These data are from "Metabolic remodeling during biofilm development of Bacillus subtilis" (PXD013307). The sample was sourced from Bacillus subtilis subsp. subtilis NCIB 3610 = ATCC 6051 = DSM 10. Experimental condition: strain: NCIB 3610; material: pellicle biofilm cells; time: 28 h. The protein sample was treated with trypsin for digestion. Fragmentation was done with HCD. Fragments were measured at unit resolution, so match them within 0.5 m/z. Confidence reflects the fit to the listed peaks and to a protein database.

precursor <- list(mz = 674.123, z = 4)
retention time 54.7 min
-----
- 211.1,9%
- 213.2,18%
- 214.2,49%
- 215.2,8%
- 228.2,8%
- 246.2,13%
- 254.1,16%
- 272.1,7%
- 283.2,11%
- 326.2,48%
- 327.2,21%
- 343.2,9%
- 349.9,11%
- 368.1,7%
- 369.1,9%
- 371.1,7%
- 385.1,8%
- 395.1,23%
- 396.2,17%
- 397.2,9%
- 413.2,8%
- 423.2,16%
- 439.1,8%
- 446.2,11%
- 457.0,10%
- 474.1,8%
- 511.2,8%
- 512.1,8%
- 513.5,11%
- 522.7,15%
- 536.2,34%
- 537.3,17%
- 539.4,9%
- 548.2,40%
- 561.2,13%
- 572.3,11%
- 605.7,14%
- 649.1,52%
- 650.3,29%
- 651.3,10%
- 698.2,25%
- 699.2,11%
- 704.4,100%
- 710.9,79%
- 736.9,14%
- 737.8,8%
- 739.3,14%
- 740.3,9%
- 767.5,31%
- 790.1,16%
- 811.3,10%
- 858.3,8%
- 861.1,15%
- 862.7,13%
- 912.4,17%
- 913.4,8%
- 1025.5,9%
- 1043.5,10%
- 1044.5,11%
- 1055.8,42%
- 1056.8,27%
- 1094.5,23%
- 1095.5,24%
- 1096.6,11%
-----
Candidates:
#1 VNLSAVPANIDKISFVITIHDAEAR, 99%
Intensity explained: 32%; Bond coverage: 12 of 24; Protein: General stress protein 16U (yceD, P80875); Observed mass: 2692.463 Da
Assigned peaks: 214.2 b2, 228.2 y2-H2O, 246.2 y2, 272.1 y5-H2O(2+), 446.2 y4, 513.5 y9(2+), 561.2 y5, 698.2 y6, 699.2 y6 isotope, 704.4 y19(3+), 790.1 y22(3+), 811.3 y7, 858.3 y15(2+), 912.4 y8, 913.4 y8 isotope, 1025.5 y9, 1055.8 y19(2+), 1094.5 b11